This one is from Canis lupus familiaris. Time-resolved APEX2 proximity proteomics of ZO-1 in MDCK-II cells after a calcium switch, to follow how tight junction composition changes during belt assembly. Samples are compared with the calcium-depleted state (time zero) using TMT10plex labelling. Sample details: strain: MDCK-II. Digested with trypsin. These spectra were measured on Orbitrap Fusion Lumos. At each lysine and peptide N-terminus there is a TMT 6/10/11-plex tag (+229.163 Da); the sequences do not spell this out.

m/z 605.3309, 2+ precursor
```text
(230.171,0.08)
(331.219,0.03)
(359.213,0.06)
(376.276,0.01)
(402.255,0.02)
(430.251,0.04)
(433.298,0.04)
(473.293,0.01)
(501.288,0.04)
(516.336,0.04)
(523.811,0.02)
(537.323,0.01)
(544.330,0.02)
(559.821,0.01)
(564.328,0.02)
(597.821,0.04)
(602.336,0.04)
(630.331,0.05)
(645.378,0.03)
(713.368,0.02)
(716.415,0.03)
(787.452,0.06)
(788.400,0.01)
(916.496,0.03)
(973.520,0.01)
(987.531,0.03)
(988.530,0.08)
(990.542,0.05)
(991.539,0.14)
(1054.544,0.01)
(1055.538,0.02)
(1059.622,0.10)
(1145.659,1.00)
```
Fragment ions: 230.171 = intact tag, 331.219 = a1, 359.213 = b1, 376.276 = y1, 402.255 = a2, 430.251 = b2, 433.298 = y2, 473.293 = a3, 501.288 = b3, 516.336 = y3-64, 602.336 = a4, 630.331 = b4, 645.378 = y4-64, 713.368 = b5-64, 716.415 = y5-64, 787.452 = y6-64
Putative peptide: EAAEM[Oxidation]GK (confidence 90%)
Modified residues: oxidation on M5; Molecular formula: C45[13C]8H90N10[15N]2O17S; Calculated mass: 1208.6477 Da; Matched intensity: 27%; Measured neutral mass: 1208.647 Da; Stretches of unproven order: none